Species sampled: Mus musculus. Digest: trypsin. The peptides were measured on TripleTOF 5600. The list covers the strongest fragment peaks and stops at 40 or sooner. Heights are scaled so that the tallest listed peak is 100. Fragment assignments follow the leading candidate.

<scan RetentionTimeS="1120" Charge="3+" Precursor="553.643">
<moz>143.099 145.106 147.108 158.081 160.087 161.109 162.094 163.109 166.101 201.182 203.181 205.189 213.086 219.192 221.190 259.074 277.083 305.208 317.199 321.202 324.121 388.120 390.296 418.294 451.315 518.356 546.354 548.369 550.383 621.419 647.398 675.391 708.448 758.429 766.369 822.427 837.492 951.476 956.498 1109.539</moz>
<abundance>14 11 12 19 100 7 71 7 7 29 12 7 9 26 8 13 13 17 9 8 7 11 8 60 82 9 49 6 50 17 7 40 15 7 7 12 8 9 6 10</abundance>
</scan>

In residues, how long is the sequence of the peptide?
It has 9 residues.

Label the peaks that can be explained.
451.315 y1 +K(itraq8), 550.383 y2 +V, 621.419 y3 +A, 708.448 y4 +S, 837.492 y5 +E, 418.294 b1 +(itraq8)-L, 546.354 b2 +Q, 675.391 b3 +E, 822.427 b4 +M(ox), 951.476 b5 +E, 1109.539 b7 +SA, 758.429 b4-CH4SO, 390.296 a1, 518.356 a2, 647.398 a3, 259.074 int(EM(ox)-H2O), 277.083 int(EM(ox)), 305.208 tag ion

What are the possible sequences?
(itraq8)-LQEM(ox)ESAVK(itraq8) (99%)

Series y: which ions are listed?
y1, y2, y3, y4 and y5.